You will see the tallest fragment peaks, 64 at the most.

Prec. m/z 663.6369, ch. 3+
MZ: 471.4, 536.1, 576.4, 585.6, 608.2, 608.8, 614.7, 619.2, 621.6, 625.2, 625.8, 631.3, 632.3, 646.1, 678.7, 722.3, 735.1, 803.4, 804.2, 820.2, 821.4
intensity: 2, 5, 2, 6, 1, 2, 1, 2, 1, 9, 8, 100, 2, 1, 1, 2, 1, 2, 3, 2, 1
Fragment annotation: 471.4 (y8^2+) | 585.6 (y10^2+ +LD) | 722.3 (b7-H3PO4) | 631.3 (precursor-H3PO4^3+)
Call: S(+79.97)SEHLADLDHEISQVTK (prob. 0.50); alternatively SS(+79.97)EHLADLDHEISQVTK (prob. 0.45)
Neutral mass: 1987.889 Da

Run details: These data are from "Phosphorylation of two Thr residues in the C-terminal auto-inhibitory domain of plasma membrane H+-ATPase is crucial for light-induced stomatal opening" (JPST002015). Organism: Arabidopsis thaliana. Protein cleavage by trypsin. Analysis was carried out on LTQ Orbitrap. Low-resolution MS/MS; allow 0.5 m/z on fragment masses.